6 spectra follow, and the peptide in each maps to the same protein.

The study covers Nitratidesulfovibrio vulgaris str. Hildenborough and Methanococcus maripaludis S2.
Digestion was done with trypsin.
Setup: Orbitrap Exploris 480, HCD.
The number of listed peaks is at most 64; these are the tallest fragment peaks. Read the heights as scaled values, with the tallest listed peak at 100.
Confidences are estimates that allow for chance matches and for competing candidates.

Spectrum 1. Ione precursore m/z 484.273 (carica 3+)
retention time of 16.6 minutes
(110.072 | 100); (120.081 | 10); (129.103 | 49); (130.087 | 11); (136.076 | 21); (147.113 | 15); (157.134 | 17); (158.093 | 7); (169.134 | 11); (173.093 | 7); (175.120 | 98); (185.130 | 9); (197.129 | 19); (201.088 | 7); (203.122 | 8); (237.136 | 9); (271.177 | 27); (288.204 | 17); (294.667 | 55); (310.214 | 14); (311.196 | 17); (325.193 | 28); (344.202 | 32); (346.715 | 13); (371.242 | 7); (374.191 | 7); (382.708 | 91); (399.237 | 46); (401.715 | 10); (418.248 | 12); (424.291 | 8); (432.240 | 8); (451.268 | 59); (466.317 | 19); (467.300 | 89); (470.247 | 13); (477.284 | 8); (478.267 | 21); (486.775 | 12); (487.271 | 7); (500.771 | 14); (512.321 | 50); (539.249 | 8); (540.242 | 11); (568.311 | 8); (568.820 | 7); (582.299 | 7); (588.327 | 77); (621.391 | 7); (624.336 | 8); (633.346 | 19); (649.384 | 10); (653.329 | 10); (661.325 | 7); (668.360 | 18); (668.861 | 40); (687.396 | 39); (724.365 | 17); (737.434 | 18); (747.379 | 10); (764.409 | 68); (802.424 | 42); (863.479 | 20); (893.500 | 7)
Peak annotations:
175.12	y1+ +R
288.20	y2+ +L
451.27	y3+ +Y
588.33	y4+ +H
294.67	y4++
687.40	y5+ +V
344.20	y5++
802.42	y6+ +D
401.72	y6++
470.25	y7++ +H
399.24	b3+ +RLE
512.32	b4+ +I
649.38	b5+ +H
325.19	b5++
764.41	b6+ +D
382.71	b6++
863.48	b7+ +V
432.24	b7++
500.77	b8++ +H
582.30	b9++ +Y
158.09	y1-NH3+
271.18	y2-NH3+
747.38	b6-NH3+
374.19	b6-NH3++
371.24	a3+
478.27	prec-H2O+++
237.14	internal-VH
110.07	immonium H
136.08	immonium Y
Proposed peptides: {"RLEIHDVHYLR": 0.99}

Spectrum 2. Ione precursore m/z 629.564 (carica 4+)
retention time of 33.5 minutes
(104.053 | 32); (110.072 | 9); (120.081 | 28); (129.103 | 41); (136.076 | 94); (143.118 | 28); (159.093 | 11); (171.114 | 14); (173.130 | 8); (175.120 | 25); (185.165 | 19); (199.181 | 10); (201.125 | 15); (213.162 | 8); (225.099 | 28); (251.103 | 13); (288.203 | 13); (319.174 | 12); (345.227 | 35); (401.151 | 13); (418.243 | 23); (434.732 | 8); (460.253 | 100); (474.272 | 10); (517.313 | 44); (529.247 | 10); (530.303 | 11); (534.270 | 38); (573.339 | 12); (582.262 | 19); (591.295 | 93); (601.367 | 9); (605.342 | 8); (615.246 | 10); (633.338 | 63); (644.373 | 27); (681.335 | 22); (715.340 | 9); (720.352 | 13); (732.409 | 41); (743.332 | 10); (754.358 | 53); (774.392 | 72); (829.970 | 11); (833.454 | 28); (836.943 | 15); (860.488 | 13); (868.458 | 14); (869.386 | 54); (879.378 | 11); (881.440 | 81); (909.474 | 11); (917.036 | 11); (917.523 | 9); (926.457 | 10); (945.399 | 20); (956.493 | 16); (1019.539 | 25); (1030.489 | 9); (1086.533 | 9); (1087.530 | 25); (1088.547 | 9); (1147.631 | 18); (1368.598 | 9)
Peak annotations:
175.12	y1+ +R
345.23	y3+ +AV
460.25	y4+ +D
591.30	y5+ +M
754.36	y6+ +Y
869.39	y7+ +D
1368.60	y12+
534.27	b4+
633.34	b5+ +V
732.41	b6+ +V
833.45	b7+ +T
1019.54	b8+ +W
1147.63	b9+ +K
774.39	b13++
881.44	b15++ +VD
605.34	a5+
143.12	internal-AV-CO
171.11	internal-AV
173.13	internal-VT-CO
201.13	internal-VT
401.15	internal-GPMD
104.05	immonium M
120.08	immonium F
136.08	immonium Y
159.09	immonium W
Proposed peptides: {"RFTEVVTWKGPMDVDYMDAVR": 0.99}
Probable second peptide in the scan: SHSAAGAVIDFAKDKGVDLIVVGSR, charge 4, m/z 628.85; its peaks: b2+ 225.10, y3+ 319.17, y4+ 418.24, y5+ 517.31, b7+ 582.26, b8+ 681.34

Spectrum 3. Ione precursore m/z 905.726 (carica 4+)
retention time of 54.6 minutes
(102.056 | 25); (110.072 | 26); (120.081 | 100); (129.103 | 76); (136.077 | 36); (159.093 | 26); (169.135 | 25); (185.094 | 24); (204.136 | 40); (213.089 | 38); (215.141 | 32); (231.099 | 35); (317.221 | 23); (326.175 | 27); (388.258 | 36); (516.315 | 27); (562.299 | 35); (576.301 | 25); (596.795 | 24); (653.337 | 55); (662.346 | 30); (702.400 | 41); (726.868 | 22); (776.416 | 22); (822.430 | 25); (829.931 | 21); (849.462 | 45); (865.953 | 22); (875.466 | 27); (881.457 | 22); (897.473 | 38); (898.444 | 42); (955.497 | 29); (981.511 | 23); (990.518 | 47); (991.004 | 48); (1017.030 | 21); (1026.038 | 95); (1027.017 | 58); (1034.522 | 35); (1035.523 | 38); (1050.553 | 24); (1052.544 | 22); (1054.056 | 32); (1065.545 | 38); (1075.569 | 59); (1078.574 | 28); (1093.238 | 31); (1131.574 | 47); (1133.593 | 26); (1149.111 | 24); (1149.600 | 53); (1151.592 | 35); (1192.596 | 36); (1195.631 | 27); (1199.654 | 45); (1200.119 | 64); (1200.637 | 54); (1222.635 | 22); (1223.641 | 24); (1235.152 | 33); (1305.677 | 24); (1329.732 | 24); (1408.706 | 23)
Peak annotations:
204.14	y2+ +GK
317.22	y3+ +L
388.26	y4+ +A
516.32	y5+ +Q
702.40	y6+ +W
849.46	y7+ +F
1065.55	y9+ +SE
1408.71	y13+
829.93	y15++ +HL
898.44	y16++ +H
990.52	y18++ +AL
1026.04	y19++ +A
1075.57	y20++ +V
1149.11	y21++ +F
1235.15	y23++ +AT
231.10	b2+ +ET
881.46	b8+
1151.59	b11+ +GNV
576.30	b11++
1222.64	b12+ +A
662.35	b13++ +T
981.51	b19++
1035.52	b29+++
129.10	y1-H2O+
1017.03	y19-H2O++
213.09	b2-H2O+
326.18	b3-H2O+
1034.52	b10-H2O+
1133.59	b11-H2O+
1305.68	b13-H2O+
653.34	b13-H2O++
726.87	b14-H2O++
776.42	b15-H2O++
102.06	a1+
215.14	internal-TL
110.07	immonium H
120.08	immonium F
159.09	immonium W
1223.64	b12+ M+1
Proposed peptides: {"ETLGPVHFGNVATFVAALHHLANGTSEFWQALGK": 0.99}

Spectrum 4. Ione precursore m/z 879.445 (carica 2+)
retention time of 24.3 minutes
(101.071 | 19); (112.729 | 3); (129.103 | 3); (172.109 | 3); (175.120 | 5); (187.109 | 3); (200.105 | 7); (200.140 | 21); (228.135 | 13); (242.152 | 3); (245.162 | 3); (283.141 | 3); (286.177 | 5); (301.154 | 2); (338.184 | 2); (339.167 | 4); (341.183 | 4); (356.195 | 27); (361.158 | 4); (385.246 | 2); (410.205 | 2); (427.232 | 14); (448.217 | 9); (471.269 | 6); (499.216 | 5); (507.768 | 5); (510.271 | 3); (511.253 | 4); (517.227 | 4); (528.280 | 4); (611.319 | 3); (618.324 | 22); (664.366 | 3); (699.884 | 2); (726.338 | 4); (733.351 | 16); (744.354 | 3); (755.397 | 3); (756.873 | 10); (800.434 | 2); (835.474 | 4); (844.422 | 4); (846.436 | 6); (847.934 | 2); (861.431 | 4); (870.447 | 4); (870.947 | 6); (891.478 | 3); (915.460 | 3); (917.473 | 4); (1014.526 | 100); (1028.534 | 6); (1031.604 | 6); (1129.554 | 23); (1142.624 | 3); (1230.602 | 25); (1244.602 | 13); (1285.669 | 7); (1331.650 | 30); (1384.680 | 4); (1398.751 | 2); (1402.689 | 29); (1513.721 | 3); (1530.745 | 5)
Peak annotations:
175.12	y1+ +R
448.22	y4+ +SGE
618.32	y6+ +GI
733.35	y7+ +D
846.44	y8+ +I
917.47	y9+ +A
1014.53	y10+ +P
507.77	y10++
1129.55	y11+ +D
1230.60	y12+ +T
1331.65	y13+ +T
1402.69	y14+ +A
1530.75	y15+ +Q
228.14	b2+ +NL
356.20	b3+ +Q
427.23	b4+ +A
528.28	b5+ +T
744.35	b7+ +TD
1384.68	y14-H2O+
1513.72	y15-NH3+
756.87	y15-H2O++
338.18	b3-H2O+
339.17	b3-NH3+
410.21	b4-NH3+
510.27	b5-H2O+
511.25	b5-NH3+
611.32	b6-H2O+
726.34	b7-H2O+
200.14	a2+
172.11	internal-QA-CO
200.11	internal-QA
242.15	internal-LQ
283.14	internal-QAT-H2O
301.15	internal-QAT
101.07	immonium Q
Proposed peptides: {"NLQATTDPAIDGISGER": 0.99}

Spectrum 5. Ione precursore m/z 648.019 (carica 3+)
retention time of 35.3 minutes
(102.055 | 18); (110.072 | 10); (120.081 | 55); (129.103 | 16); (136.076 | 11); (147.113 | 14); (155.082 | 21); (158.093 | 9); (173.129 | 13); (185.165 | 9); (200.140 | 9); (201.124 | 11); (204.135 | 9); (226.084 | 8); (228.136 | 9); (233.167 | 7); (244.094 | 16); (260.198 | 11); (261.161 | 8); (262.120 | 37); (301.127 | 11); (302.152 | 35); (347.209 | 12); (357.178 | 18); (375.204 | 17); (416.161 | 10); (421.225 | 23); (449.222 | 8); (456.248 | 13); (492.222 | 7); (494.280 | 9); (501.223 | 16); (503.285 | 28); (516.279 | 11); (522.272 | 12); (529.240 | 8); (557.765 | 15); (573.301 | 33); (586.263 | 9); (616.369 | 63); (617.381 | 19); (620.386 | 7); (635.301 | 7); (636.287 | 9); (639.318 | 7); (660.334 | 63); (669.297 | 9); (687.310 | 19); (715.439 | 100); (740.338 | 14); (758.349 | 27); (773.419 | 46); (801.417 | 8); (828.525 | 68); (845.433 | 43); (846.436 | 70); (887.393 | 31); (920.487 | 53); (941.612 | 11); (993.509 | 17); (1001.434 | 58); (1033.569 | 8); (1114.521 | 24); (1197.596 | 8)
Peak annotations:
147.11	y1+ +K
260.20	y2+ +L
503.29	y4+ +NE
616.37	y5+ +L
715.44	y6+ +V
828.53	y7+ +L
941.61	y8+ +L
301.13	b2+ +YH
416.16	b3+ +D
529.24	b4+ +L
586.26	b5+ +G
687.31	b6+ +T
758.35	b7+ +A
887.39	b8+ +E
1001.43	b9+ +N
501.22	b9++
1114.52	b10+ +L
557.77	b10++
129.10	y1-H2O+
669.30	b6-H2O+
740.34	b7-H2O+
492.22	b9-H2O++
200.14	internal-NL-CO
226.08	internal-EN-H2O
228.14	internal-NL
244.09	internal-EN
357.18	internal-ENL
456.25	internal-VLNE
102.06	immonium E
110.07	immonium H
136.08	immonium Y
Proposed peptides: {"YHDLGTAENLLVLNELK": 0.99}

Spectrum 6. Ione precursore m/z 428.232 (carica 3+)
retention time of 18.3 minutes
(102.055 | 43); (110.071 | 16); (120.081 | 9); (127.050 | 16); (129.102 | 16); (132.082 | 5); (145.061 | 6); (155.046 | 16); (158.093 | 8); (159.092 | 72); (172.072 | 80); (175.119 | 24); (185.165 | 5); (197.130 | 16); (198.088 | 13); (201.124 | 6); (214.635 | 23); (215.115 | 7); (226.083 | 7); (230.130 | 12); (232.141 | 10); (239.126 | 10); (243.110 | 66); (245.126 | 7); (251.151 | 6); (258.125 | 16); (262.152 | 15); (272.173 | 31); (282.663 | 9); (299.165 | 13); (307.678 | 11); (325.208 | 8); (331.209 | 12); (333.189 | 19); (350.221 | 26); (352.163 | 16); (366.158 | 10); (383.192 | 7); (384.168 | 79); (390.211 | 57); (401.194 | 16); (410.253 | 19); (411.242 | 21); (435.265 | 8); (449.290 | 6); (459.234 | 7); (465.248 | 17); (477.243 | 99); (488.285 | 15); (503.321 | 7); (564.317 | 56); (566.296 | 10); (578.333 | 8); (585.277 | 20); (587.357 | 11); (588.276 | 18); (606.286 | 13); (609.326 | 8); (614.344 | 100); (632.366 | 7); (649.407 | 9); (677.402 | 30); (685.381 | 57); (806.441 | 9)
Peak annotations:
175.12	y1+ +R
262.15	y2+ +S
333.19	y3+ +A
390.21	y4+ +G
477.24	y5+ +S
239.13	y5++
606.29	y6+ +E
350.22	b3+ +VLH
449.29	b4+ +V
564.32	b5+ +D
282.66	b5++
677.40	b6+ +L
806.44	b7+ +E
158.09	y1-NH3+
245.13	y2-NH3+
459.23	y5-H2O+
588.28	y6-H2O+
185.17	a2+
649.41	a6+
352.16	internal-HVD
465.25	internal-LHVD
102.06	immonium E
110.07	immonium H
Proposed peptides: {"VLHVDLESGASR": 0.99}
Probable second peptide in the scan: GNAWPVGR, charge 2, m/z 428.73; its peaks: b2+ 172.07, y2+ 232.14, b3+ 243.11, y3+ 331.21, y5+ 614.34, y6+ 685.38

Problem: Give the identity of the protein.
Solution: Aldehyde:ferredoxin oxidoreductase, tungsten-containing, putative (DVU_0687, Q72E91, Nitratidesulfovibrio vulgaris).

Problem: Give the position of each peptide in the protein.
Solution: VLHVDLESGASR (17-28), RLEIHDVHYLR (134-144), YHDLGTAENLLVLNELK (245-261), NLQATTDPAIDGISGER (267-283), ETLGPVHFGNVATFVAALHHLANGTSEFWQALGK (382-415), RFTEVVTWKGPMDVDYMDAVR (556-576).

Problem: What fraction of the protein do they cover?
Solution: Together they cover 112 out of 594 residues (19%).